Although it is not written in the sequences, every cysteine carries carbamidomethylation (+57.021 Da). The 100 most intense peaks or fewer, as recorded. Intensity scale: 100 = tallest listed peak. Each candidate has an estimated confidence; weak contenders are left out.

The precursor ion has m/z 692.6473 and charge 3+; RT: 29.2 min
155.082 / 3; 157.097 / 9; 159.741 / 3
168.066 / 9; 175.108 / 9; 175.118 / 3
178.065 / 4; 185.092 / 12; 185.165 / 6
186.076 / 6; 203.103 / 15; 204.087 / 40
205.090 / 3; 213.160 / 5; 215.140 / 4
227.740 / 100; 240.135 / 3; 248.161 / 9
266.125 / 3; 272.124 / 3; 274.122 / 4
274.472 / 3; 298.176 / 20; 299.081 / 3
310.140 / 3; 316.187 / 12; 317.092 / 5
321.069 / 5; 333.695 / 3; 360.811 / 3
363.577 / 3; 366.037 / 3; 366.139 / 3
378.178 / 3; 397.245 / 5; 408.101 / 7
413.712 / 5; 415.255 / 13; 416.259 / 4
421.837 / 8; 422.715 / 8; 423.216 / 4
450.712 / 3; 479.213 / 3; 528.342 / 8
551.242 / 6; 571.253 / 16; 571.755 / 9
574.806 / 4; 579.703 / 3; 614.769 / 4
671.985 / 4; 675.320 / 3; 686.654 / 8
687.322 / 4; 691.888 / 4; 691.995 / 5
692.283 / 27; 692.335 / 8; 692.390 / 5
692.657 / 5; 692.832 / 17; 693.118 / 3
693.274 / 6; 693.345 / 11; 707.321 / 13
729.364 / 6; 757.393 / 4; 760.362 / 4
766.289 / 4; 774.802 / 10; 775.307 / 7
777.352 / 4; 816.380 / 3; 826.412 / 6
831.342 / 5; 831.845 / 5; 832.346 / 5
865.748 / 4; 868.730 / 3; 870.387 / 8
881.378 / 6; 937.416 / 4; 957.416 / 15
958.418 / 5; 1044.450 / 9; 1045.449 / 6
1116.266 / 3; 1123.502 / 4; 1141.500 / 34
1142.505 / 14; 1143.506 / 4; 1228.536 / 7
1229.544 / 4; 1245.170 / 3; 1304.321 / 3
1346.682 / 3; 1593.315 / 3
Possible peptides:
1. TTIVICCSPSSYNESETK - 0.99
Mods: only the fixed ones
Molecular formula: C85H138N22O34S2
Error: +0.6 ppm
Backbone bonds with an ion: 11 of 17
Order taken from the database: N13-E16, T17-K18
Peaks accounted for:
m/z 175.108: a(2)
m/z 185.092: b(2)-H2O
m/z 185.165: int. IV-CO
m/z 203.103: b(2)
m/z 213.160: int. IV
m/z 215.140: int. TI
m/z 248.161: y(2)
m/z 272.124: int. SPS
m/z 274.122: int. IC
m/z 298.176: b(3)-H2O
m/z 316.187: b(3)
m/z 321.069: int. CC
m/z 397.245: b(4)-H2O
m/z 408.101: int. CCS
m/z 415.255: b(4)
m/z 416.259: b(4) M+1
m/z 479.213: y(8)²⁺
m/z 528.342: b(5)
m/z 571.253: y(10)²⁺
m/z 571.755: y(10)²⁺ M+1
m/z 614.769: y(11)²⁺
m/z 707.321: y(6)
m/z 766.289: y(13)-NH3²⁺
m/z 774.802: y(13)²⁺
m/z 775.307: y(13)²⁺ M+1
m/z 831.342: y(14)²⁺
m/z 831.845: y(14)²⁺ M+1
m/z 832.346: y(14)²⁺ M+2
m/z 870.387: y(7)
m/z 937.416: y(16)²⁺
m/z 957.416: y(8)
m/z 958.418: y(8) M+1
m/z 1044.450: y(9)
m/z 1045.449: y(9) M+1
m/z 1123.502: y(10)-H2O
m/z 1141.500: y(10)
m/z 1142.505: y(10) M+1
m/z 1143.506: y(10) M+2
m/z 1228.536: y(11)
m/z 1229.544: y(11) M+1

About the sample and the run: Proteolysis was carried out with trypsin. Fragmented using HCD.